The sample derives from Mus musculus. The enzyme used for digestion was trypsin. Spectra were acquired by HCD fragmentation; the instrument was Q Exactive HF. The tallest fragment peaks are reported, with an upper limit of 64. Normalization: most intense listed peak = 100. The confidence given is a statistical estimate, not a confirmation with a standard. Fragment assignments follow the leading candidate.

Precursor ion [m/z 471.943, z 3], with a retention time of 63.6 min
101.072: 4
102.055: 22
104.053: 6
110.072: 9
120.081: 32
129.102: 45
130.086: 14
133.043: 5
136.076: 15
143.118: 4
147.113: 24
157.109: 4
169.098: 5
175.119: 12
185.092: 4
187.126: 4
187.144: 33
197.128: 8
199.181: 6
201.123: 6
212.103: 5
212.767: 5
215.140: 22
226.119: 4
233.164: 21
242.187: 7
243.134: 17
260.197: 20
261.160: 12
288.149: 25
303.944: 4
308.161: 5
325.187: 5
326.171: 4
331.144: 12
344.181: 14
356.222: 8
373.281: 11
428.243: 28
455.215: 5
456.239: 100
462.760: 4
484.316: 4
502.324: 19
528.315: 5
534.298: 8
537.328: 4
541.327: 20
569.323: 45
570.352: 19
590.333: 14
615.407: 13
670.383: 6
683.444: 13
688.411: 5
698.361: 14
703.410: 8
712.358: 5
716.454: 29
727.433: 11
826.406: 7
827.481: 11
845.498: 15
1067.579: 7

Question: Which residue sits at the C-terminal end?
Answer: K = lysine.

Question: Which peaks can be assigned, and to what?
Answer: y(1) +K = 147.113; y(2) +L = 260.197; y(3) +I = 373.281; y(3)^2+ = 187.144; y(4) +E = 502.324; y(5) +L = 615.407; y(6) +T = 716.454; y(7) +E = 845.498; b(2) +RM = 288.149; b(4) +PA = 456.239; b(5) +L = 569.323; b(6) +E = 698.361; y(1)-H2O = 129.102; y(1)-NH3 = 130.086; y(2)-H2O = 242.187; y(4)-H2O = 484.316; y(7)-H2O = 827.481; a(4) = 428.243; a(5) = 541.327; internal PA = 169.098; internal TL-H2O = 197.128; internal TL = 215.140; internal LE = 243.134; internal LET-H2O = 326.171; internal LET = 344.181; immonium E = 102.055; immonium M = 104.053

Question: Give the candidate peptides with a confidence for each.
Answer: RMPALETLEILK
How sure: 99%

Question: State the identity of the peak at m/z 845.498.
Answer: m/z: 845.498 | Ion: y(7) | Description: the last 7 residues (ETLEILK), charge 1+